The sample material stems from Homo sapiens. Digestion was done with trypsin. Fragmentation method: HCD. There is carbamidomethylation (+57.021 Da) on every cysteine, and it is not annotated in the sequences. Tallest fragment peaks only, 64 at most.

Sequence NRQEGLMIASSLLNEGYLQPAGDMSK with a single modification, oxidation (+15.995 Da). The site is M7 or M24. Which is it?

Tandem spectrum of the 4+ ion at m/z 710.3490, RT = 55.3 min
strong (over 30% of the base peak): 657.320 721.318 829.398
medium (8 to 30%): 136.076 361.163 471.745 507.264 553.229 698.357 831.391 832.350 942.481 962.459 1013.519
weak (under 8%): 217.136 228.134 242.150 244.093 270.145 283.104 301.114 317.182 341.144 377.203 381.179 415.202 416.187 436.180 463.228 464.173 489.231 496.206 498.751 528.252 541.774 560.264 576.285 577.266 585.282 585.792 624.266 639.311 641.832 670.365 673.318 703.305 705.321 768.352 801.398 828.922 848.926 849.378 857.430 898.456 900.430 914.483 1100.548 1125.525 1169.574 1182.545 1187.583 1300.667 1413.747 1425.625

So it is M24: NRQEGLMIASSLLNEGYLQPAGDM(+15.99)SK. A modification at M24 accounts for y7 2+ at 361.163, y7 at 721.318 and b7 at 829.398, whereas one at M7 does not.

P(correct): 0.99
What each peak is: 136.076 -> Imm-Y | 228.134 -> internal LN | 242.150 -> internal LQ | 244.093 -> internal NE | 283.104 -> internal NEG-H2O | 301.114 -> internal NEG | 317.182 -> y3-CH4SO | 341.144 -> internal PAGD | 361.163 -> y7 2+ | 381.179 -> y3 | 415.202 -> b7 2+ | 416.187 -> y8-H2O 2+ | 463.228 -> b8-NH3 2+ | 471.745 -> b8 2+ | 489.231 -> y5-CH4SO | 496.206 -> y4 | 498.751 -> b9-NH3 2+ | 507.264 -> b9 2+ | 528.252 -> b4 | 541.774 -> b10-H2O 2+ | 553.229 -> y5 | 560.264 -> y6-CH4SO | 624.266 -> y6 | 641.832 -> b12-H2O 2+ | 657.320 -> y7-CH4SO | 670.365 -> a6 | 698.357 -> b6 | 703.305 -> y7-H2O | 721.318 -> y7 | 801.398 -> a7 | 828.922 -> b15 2+ | 829.398 -> b7 | 832.350 -> y8-NH3 | 848.926 -> b16-NH3 2+ | 849.378 -> y8 | 857.430 -> b16 2+ | 898.456 -> y9-CH4SO | 914.483 -> a8 | 942.481 -> b8 | 962.459 -> y9 | 1013.519 -> b9 | 1100.548 -> b10 | 1125.525 -> y10 | 1169.574 -> b11-H2O | 1182.545 -> y11 | 1187.583 -> b11 | 1300.667 -> b12 | 1413.747 -> b13 | 1425.625 -> y13